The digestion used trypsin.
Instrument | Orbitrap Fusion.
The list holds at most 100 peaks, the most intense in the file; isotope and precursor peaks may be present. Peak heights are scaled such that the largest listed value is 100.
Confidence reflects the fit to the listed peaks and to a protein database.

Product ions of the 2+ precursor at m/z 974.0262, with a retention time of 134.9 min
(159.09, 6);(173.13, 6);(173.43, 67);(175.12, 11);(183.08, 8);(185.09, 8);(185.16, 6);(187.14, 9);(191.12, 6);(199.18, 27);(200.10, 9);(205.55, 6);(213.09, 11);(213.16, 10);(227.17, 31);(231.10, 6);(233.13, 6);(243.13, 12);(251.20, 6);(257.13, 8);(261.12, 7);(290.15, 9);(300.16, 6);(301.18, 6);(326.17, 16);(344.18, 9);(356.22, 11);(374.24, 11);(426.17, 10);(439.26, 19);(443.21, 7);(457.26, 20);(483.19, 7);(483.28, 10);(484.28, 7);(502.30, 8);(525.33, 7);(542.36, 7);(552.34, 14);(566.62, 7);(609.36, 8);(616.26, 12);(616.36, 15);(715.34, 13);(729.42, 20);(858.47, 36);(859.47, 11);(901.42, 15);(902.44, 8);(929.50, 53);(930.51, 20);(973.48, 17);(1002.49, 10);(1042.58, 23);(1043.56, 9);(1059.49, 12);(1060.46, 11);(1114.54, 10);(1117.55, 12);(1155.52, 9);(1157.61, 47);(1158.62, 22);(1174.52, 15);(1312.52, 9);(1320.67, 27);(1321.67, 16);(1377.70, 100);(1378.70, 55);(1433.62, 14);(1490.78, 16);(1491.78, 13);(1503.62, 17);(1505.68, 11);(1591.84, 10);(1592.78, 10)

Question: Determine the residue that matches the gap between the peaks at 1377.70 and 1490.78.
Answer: Peak-to-peak difference 113.08; matches leucine or isoleucine (L/I), residue mass 113.08.

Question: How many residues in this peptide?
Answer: 18 residues in total.

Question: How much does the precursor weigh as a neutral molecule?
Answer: Evaluating 2 × (m/z − 1.00728) gives 1946.038 Da.

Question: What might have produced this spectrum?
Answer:
1. LLETLGYDLAELNQGGLK | 99%

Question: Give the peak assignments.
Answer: y4 = 374.24 | y7 = 729.42 | y8 = 858.47 | y9 = 929.50 | y10 = 1042.58 | y11 = 1157.61 | y12 = 1320.67 | y13 = 1377.70 | y14 = 1490.78 | y15 = 1591.84 | b2 = 227.17 | b3 = 356.22 | b4 = 457.26 | b4-H2O = 439.26 | b5-H2O = 552.34 | b6-H2O = 609.36 | a2 = 199.18 | internal ET-H2O = 213.09 | internal ET = 231.10 | internal LE = 243.13 | internal LET-H2O = 326.17 | internal LET = 344.18 | y8 13C = 859.47 | y9 13C = 930.51 | y11 13C = 1158.62 | y12 13C = 1321.67 | y13 13C = 1378.70 | y14 13C = 1491.78

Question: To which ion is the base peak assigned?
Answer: That's y13 at m/z 1377.70, in other words the last 13 residues (GYDLAELNQGGLK), charge 1+.